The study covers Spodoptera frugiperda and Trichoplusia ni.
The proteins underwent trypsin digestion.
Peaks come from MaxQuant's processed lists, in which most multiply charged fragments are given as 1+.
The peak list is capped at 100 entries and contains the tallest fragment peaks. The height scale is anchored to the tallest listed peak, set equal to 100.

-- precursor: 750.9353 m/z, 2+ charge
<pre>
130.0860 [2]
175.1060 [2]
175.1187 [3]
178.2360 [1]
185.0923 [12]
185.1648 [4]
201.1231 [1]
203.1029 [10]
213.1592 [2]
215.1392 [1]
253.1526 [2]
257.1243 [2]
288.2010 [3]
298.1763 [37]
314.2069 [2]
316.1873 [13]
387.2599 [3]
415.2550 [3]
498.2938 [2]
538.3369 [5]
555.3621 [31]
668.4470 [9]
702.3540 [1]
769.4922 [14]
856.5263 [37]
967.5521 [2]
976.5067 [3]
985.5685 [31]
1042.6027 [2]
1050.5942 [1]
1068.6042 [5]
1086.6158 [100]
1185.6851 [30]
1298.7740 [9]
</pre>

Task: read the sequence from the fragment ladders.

Since the precursor at m/z 750.9353 has charge 2+, its neutral mass is 1499.856 Da.

y ions: C-terminus first, starting mass water plus a proton (19.018):
y1 175.1187: +156.1009 = R
y2 288.2010: +113.0823 = L/I
y(n) 555.3621: +267.1611 = a stretch that the mass alone does not identify
y(n) 668.4470: +113.0849 = L/I
y(n) 769.4922: +101.0452 = T
y(n) 856.5263: +87.0341 = S
y(n) 985.5685: +129.0422 = E
y(n) 1086.6158: +101.0473 = T
y(n) 1185.6851: +99.0693 = V
y(n) 1298.7740: +113.0889 = L/I
Spacing between the final y ion and MH+: 202.09 = a gap that may be A + M, or T + T (this step gives no order)

The b series is read from the N-terminus and starts from a proton (1.007):
b2 203.1029: +202.0956 = a gap that may be A + M, or T + T (this step gives no order)
b3 316.1873: +113.0844 = L/I
b4 415.2550: +99.0677 = V

Together the steps give <202.0956>LVTESTL<267.1611>LR, with each open stretch written as its mass. L stands for leucine or isoleucine, which have the same mass.

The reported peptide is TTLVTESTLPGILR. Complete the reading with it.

202.0956: TT, 202.095 by calculation
267.1611: PGI, 267.158 by calculation
Its calculated mass is 1499.856 Da, and the precursor gives 1499.856.

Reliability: very strong, 99%
Labelled peaks: 175.1060 [a2+], 175.1187 [y1+], 185.0923 [b2-H2O+], 185.1648 [int. LV-CO], 201.1231 [int. VT], 203.1029 [b2+], 213.1592 [int. LV], 215.1392 [int. TL], 288.2010 [y2+], 298.1763 [b3-H2O+], 314.2069 [int. TLV], 316.1873 [b3+], 387.2599 [a4+], 415.2550 [b4+], 498.2938 [b5-H2O+], 538.3369 [y5-NH3+], 555.3621 [y5+], 668.4470 [y6+], 769.4922 [y7+], 856.5263 [y8+], 967.5521 [y9-H2O+], 985.5685 [y9+], 1068.6042 [y10-H2O+], 1086.6158 [y10+], 1185.6851 [y11+], 1298.7740 [y12+]